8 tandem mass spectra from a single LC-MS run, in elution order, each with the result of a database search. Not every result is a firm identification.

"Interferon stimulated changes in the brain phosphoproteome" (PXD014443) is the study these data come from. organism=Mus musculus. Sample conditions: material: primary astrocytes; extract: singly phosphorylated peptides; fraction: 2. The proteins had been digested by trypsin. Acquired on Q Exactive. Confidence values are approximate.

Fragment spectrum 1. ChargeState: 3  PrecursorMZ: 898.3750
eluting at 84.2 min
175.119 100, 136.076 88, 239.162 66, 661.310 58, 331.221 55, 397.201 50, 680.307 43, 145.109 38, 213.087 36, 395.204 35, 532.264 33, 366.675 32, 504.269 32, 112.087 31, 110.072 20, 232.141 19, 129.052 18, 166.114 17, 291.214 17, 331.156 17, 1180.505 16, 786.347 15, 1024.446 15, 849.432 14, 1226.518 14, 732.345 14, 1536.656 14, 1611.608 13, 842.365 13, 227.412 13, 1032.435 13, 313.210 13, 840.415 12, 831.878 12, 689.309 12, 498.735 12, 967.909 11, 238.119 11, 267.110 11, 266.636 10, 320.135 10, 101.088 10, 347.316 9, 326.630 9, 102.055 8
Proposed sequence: [iTRAQ4plex]-SYHEAYEPDYGGGYS[Phospho]PSYDRR
Est. probability: 95%
Also possible: none
Protein: Tight junction protein 2 (Tjp2, Q9Z0U1)
Species: Mus musculus
Peak assignments:
y1 175.12
imm Y 136.08
b4 661.31
y2 331.22
y6^2 397.20
y12-H3PO4^2 680.31
tag ion 145.11
int(PD) 213.09
b2 395.20
b3 532.26
b5^2 366.68
a3 504.27
imm R-NH3 112.09
imm H 110.07
b1 232.14
y2^2 166.11
b4^2 331.16
y14-H3PO4^2 786.35
b7 1024.45
b5 732.35
y18-H3PO4^2 1032.44
y2-H2O 313.21
y17-H3PO4^2 967.91
int(HE) 267.11
b3^2 266.64
imm E 102.06

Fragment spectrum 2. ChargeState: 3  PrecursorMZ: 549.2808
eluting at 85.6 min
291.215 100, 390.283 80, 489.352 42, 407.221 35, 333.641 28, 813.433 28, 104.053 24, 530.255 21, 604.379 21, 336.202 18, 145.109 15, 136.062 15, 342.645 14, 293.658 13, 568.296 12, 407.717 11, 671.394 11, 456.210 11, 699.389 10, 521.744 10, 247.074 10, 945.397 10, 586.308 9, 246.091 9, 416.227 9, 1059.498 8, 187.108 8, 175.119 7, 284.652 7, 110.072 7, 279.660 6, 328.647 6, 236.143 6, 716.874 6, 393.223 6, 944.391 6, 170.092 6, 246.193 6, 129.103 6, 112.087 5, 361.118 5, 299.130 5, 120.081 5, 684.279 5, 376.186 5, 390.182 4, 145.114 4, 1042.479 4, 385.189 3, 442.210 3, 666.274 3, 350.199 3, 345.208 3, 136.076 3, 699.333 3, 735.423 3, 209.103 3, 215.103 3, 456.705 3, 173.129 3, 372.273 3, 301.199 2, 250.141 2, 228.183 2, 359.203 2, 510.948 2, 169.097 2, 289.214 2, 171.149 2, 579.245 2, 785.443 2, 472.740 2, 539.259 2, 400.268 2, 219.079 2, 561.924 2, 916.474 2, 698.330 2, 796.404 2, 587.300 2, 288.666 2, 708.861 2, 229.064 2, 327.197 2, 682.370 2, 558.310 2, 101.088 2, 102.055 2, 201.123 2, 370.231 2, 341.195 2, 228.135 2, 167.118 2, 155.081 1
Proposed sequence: [iTRAQ4plex]-S[Phospho]RESLNMDVVK[iTRAQ4plex]
Est. probability: 98%
Also possible: none
Protein: Kinesin light chain 1 (Klc1, O88447)
Species: Mus musculus
Peak assignments:
y1 291.22
y2 390.28
y3 489.35
b6-H3PO4^2 407.22
b4-H2O^2 333.64
b6-H3PO4 813.43
imm M 104.05
b8-H3PO4^2 530.26
y4 604.38
tag ion 145.11
b4^2 342.65
b4-H3PO4^2 293.66
b6^2 456.21
b5-H3PO4 699.39
int(MD) 247.07
b4-H3PO4 586.31
int(NM) 246.09
y6-H2O^2 416.23
b8-H3PO4 1059.50
int(DV-CO) 187.11
imm R-NH3 112.09
int(NMD) 361.12
b3^2 299.13
b4 684.28
b5-H2O^2 390.18
b4-H2O 666.27
b5-H3PO4^2 350.20
y5 735.42
int(DV) 215.10
int(SL-CO) 173.13
y2-H2O 372.27
b3-H3PO4^2 250.14
b8^2 579.25
b7-H3PO4^2 472.74
int(MD-CO) 219.08
imm E 102.06
int(SL) 201.12
b2-H3PO4 370.23
int(LN) 228.14

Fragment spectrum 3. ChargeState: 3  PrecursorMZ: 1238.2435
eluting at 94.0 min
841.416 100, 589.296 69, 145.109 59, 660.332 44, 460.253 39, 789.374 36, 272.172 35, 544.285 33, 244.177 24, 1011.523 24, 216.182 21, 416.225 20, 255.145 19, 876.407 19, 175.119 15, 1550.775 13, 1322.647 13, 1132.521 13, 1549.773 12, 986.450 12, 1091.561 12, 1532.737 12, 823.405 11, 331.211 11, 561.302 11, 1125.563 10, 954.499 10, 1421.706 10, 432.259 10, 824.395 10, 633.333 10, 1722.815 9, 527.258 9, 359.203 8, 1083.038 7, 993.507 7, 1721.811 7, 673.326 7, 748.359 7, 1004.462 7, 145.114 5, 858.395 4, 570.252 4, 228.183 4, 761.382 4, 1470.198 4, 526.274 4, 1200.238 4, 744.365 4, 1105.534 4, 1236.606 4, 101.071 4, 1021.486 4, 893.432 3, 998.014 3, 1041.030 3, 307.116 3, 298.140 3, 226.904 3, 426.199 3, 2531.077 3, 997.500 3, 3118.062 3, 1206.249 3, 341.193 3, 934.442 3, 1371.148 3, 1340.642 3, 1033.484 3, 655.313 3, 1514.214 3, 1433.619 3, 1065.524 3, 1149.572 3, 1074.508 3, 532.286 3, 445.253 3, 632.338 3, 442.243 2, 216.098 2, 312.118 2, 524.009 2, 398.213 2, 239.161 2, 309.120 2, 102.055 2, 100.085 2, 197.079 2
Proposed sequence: [iTRAQ4plex]-VSEEAESQQWDTSK[iTRAQ4plex]GDQVS[Phospho]QNGLPAEQGSPR
Est. probability: 99%
Also possible: none
Protein: Spectrin beta chain, non-erythrocytic 1 (Sptbn1, Q62261)
Species: Mus musculus
Peak assignments:
y8 841.42
b4 589.30
tag ion 145.11
b5 660.33
b3 460.25
b6 789.37
y2 272.17
y5 544.29
b1 244.18
y10 1011.52
a1 216.18
y4 416.23
y2-NH3 255.15
b7 876.41
y1 175.12
y15-H3PO4 M+1 1550.78
y13-H3PO4 1322.65
b9 1132.52
y15-H3PO4 1549.77
b8-H2O 986.45
y20-H3PO4^2 1091.56
y8-H2O 823.41
b2 331.21
a4 561.30
y11 1125.56
y9 954.50
y14-H3PO4 1421.71
a3 432.26
y8-NH3 824.40
y17-H3PO4 M+1 1722.82
y5-NH3 527.26
y3 359.20
y10-H2O 993.51
y17-H3PO4 1721.81
y6 673.33
b8 1004.46
b7-H2O 858.40
int(PAEQGS) 570.25
a6 761.38
y5-H2O 526.27
y7 744.37
y12-NH3 1236.61
imm Q 101.07
y19-H3PO4^2 1041.03
int(PAE) 298.14
int(PAEQ) 426.20
y3-H2O 341.19
b16^2 1033.48
y6-H2O 655.31
b11 1433.62
int(SK[iTRAQ4plex]GD) 532.29
int(K[iTRAQ4plex]GD) 445.25
a5 632.34
b3-H2O 442.24
int(SQ) 216.10
y4-H2O 398.21
imm E 102.06

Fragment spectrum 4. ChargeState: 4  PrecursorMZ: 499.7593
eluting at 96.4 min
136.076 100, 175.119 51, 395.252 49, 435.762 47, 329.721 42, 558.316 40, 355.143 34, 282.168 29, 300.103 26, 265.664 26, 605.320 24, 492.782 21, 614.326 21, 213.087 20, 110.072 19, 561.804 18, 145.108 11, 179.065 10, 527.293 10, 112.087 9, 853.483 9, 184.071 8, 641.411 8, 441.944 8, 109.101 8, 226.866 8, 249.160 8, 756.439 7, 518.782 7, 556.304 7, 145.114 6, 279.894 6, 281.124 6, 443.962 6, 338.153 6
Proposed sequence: [iTRAQ4plex]-HLYISSS[Phospho]NPDLITRR
Est. probability: 70%
Also possible: [iTRAQ4plex]-HLYIS[Phospho]SSNPDLITRR 15%; [iTRAQ4plex]-HLYISS[Phospho]SNPDLITRR 10%
These differ only in where the modification sits.
Protein: Tyrosine-protein phosphatase non-receptor type 21 (Ptpn21, Q62136)
Species: Mus musculus
Peak assignments (best match):
imm Y 136.08
y1 175.12
b2 395.25
y7^2 435.76
y5^2 329.72
b3 558.32
b1 282.17
y8^2 492.78
y11-H3PO4^2 614.33
int(PD) 213.09
imm H 110.07
tag ion 145.11
y9-H3PO4^2 527.29
imm R-NH3 112.09
y7-NH3 853.48
y5-NH3 641.41
y6-NH3 756.44

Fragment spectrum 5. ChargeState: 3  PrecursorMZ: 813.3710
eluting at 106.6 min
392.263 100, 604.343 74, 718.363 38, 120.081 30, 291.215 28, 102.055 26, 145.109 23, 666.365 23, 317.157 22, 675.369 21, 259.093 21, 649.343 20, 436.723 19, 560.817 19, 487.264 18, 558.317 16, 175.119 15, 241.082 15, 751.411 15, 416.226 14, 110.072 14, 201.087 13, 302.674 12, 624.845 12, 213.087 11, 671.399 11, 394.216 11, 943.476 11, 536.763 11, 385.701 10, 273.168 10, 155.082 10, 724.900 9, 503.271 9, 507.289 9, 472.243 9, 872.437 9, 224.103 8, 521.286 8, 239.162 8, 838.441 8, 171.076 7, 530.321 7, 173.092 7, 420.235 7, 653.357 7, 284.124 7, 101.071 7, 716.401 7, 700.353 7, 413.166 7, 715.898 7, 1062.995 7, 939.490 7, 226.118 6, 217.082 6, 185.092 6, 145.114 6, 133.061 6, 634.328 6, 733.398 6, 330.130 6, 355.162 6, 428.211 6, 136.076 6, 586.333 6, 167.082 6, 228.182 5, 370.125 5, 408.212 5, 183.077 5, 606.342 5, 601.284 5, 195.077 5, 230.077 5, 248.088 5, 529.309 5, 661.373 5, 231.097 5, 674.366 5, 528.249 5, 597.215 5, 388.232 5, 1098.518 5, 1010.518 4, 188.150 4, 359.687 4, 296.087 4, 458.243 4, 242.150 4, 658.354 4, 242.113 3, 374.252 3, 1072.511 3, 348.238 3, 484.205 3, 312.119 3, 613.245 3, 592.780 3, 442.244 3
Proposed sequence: [iTRAQ4plex]-QFTQS[Phospho]PGAEEEATSFPDTK[iTRAQ4plex]
Est. probability: 99%
Also possible: none
Protein: Synemin (Synm, Q70IV5)
Species: Mus musculus
Peak assignments:
y2 392.26
y4 604.34
b5-H3PO4 718.36
imm F 120.08
y1 291.22
imm E 102.06
tag ion 145.11
b4 649.34
y5 751.41
y4^2 302.67
b8-H3PO4 943.48
b1 273.17
b3-H2O 503.27
y3 507.29
b7-H3PO4 872.44
b3 521.29
y6 838.44
b2 420.24
imm Q 101.07
y7 939.49
int(PGA) 226.12
y5-H2O 733.40
int(AEE) 330.13
int(PGAE) 355.16
y4-H2O 586.33
y8 1010.52
y2-H2O 374.25
b9-H3PO4 1072.51
int(PGAEE) 484.21
int(AEE-H2O) 312.12
int(PGAEEE) 613.25

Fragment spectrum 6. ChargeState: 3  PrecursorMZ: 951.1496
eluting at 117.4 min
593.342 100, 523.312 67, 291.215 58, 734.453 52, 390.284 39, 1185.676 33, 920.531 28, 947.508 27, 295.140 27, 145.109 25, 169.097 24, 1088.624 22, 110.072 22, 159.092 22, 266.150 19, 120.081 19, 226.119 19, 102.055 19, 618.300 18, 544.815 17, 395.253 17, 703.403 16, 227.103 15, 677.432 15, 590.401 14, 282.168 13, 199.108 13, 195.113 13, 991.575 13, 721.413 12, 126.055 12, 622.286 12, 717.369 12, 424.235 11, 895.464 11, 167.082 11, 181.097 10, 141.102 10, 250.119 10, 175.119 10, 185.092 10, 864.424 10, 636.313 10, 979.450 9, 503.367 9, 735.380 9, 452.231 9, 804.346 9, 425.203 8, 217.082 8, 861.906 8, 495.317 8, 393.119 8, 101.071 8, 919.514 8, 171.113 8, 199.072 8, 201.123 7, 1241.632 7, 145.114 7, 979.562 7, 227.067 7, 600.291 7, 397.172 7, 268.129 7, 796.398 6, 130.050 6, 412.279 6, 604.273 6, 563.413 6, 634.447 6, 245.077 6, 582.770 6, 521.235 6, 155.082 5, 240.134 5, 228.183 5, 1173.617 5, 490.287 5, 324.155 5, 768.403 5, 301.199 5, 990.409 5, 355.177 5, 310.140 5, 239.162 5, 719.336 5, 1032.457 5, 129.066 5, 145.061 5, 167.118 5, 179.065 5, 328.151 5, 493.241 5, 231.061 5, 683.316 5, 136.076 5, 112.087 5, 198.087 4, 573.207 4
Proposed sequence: [iTRAQ4plex]-HLQPTPEPQS[Phospho]PTEPPAWGSSIVK[iTRAQ4plex]
Est. probability: 90%
Also possible: [iTRAQ4plex]-HLQPTPEPQSPT[Phospho]EPPAWGSSIVK[iTRAQ4plex] 5%
These differ only in where the modification sits.
Protein: DENN domain-containing protein 4C (Dennd4c, A6H8H2)
Species: Mus musculus
Peak assignments (best match):
y10^2 593.34
b3 523.31
y1 291.22
y6 734.45
y2 390.28
y10 1185.68
y7 920.53
b7 947.51
tag ion 145.11
int(PA) 169.10
y9 1088.62
imm H 110.07
imm W 159.09
int(PPA) 266.15
int(QP) 226.12
imm E 102.06
y9^2 544.82
b2 395.25
b5-H2O 703.40
int(PE) 227.10
y5 677.43
y4 590.40
b1 282.17
int(PT) 199.11
int(PP) 195.11
y8 991.58
b5 721.41
int(PT-H2O) 181.10
int(PA-CO) 141.10
y3 503.37
int(PPAW) 452.23
int(PTPE) 425.20
a3 495.32
int(PQS[Phospho]) 393.12
imm Q 101.07
a7 919.51
int(PT-CO) 171.11
int(SI) 201.12
b10-H3PO4 1241.63
int(PEP) 324.16
int(PAW) 355.18
int(TPE-H2O) 310.14
int(GS) 145.06
int(PP-CO) 167.12
int(TPE) 328.15

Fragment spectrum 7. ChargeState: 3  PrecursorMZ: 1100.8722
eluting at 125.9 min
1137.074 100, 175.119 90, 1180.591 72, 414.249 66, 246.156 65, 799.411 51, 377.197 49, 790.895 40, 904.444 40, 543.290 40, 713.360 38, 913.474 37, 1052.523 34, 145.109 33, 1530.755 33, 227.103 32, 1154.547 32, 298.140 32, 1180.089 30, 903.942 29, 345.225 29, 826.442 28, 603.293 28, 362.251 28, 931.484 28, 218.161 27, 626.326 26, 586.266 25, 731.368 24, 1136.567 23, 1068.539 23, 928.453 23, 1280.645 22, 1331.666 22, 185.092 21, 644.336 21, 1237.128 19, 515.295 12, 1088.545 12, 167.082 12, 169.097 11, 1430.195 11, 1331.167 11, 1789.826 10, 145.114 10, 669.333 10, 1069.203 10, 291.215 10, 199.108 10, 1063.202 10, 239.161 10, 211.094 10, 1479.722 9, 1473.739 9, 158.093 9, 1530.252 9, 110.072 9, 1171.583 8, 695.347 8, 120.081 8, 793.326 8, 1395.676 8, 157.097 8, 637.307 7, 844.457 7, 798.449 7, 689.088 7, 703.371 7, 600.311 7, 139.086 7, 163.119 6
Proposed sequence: [iTRAQ4plex]-TVS[Phospho]ETSLSPAPSLPEAAQRPEEPVPEAMR
Est. probability: 90%
Also possible: none
Protein: Ras-associating and dilute domain-containing protein (Radil, Q69Z89)
Species: Mus musculus
Peak assignments:
y1 175.12
y22^2 M+1 1180.59
b3-H3PO4 414.25
b1 246.16
y7 799.41
y3 377.20
y14^2 790.90
y16^2 M+1 904.44
b4-H3PO4 543.29
y19^2 1052.52
tag ion 145.11
int(PE) 227.10
y10 1154.55
int(PEA) 298.14
y22^2 1180.09
y16^2 903.94
b2 345.23
y5 603.29
b8-H3PO4 931.48
a1 218.16
y5-NH3 586.27
b6-H3PO4 731.37
y21^2 1136.57
y8 928.45
int(SP) 185.09
b5-H3PO4 644.34
int(SP-H2O) 167.08
int(PA) 169.10
int(PE-CO) 199.11
y1-NH3 158.09
y22-NH3^2 1171.58
int(SP-CO) 157.10
b7-H3PO4 844.46

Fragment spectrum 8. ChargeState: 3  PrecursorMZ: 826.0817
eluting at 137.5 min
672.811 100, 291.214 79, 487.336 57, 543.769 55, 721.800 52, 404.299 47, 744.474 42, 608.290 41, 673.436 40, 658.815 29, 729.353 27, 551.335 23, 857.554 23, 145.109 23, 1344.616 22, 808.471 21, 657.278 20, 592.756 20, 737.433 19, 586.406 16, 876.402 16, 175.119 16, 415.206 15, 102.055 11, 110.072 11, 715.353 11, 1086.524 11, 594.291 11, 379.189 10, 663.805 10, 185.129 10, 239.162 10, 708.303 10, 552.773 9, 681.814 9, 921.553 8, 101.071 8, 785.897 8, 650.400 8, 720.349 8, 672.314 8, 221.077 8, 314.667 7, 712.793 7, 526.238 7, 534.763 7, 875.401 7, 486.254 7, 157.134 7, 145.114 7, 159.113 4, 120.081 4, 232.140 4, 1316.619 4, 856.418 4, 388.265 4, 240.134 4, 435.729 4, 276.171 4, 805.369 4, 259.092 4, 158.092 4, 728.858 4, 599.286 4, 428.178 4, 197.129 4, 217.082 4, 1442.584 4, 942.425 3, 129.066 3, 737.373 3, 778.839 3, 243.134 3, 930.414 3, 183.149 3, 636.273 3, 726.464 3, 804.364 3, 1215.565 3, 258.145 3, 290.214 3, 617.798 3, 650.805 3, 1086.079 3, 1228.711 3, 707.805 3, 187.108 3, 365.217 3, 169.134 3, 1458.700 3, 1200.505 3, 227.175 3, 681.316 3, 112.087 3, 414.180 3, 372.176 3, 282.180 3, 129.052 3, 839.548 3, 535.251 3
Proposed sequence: [iTRAQ4plex]-SNS[Phospho]GRELTDEEILASVM[Oxidation]IK[iTRAQ4plex]
Est. probability: 90%
Also possible: [iTRAQ4plex]-S[Phospho]NSGRELTDEEILASVM[Oxidation]IK[iTRAQ4plex] 10%
These differ only in where the modification sits.
Protein: WD repeat-containing protein 44 (Wdr44, Q6NVE8)
Species: Mus musculus
Peak assignments (best match):
b11-H3PO4^2 672.81
y1 291.21
y3-CH4SO 487.34
b9-H3PO4^2 543.77
b11^2 721.80
y2 404.30
y6-CH4SO 744.47
b10-H3PO4^2 608.29
y5-CH4SO 673.44
b12-H3PO4^2 729.35
y3 551.34
y7-CH4SO 857.55
tag ion 145.11
b11-H3PO4 1344.62
y6 808.47
b10^2 657.28
b9^2 592.76
y5 737.43
y4-CH4SO 586.41
b3-H3PO4 415.21
imm E 102.06
b9-H3PO4 1086.52
b6-H3PO4^2 379.19
int(LA) 185.13
y7 921.55
b13-H3PO4^2 785.90
y4 650.40
b5-H3PO4^2 314.67
b11-H2O^2 712.79
b8-H2O^2 526.24
b8-H3PO4^2 486.25
int(LA-CO) 157.13
int(SV-CO) 159.11
b1 232.14
int(ASV-H2O) 240.13
b7-H3PO4^2 435.73
y3^2 276.17
int(EE) 259.09
b6^2 428.18
int(TD) 217.08
b11 1442.58
int(EL) 243.13
b10-H3PO4 1215.57
int(ASV) 258.15
int(SV) 187.11
int(IL) 227.18
imm R-NH3 112.09
int(EEI) 372.18